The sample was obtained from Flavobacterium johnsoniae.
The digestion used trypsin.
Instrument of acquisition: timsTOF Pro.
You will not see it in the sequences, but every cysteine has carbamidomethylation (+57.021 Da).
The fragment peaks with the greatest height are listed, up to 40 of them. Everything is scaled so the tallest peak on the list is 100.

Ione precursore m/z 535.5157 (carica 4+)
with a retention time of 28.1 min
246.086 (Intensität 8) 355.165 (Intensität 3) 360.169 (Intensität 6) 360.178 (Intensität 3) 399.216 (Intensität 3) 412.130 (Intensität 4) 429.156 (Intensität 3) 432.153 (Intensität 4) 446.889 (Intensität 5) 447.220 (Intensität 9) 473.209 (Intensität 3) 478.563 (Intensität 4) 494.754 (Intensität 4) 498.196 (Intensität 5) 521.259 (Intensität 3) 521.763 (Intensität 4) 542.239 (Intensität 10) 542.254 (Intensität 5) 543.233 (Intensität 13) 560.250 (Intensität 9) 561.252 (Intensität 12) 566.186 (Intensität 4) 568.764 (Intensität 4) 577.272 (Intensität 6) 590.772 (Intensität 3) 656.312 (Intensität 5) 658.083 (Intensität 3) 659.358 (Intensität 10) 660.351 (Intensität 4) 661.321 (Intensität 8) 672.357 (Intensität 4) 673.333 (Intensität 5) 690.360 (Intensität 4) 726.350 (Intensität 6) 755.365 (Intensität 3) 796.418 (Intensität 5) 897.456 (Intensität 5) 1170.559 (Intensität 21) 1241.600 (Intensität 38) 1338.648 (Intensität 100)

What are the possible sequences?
{"MNLSNLQPAEGSTHNQNKR": "confident"}

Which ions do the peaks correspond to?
{"y12 3+": 446.889, "y9 2+": 521.259, "b5-H2O": 542.239, "b5": 560.250, "y10-NH3 2+": 577.272, "b6-NH3": 656.312, "y5": 659.358, "y12-NH3 2+": 661.321, "b6": 673.333, "y6": 796.418, "y7": 897.456, "y10": 1170.559, "y11": 1241.600, "y12": 1338.648}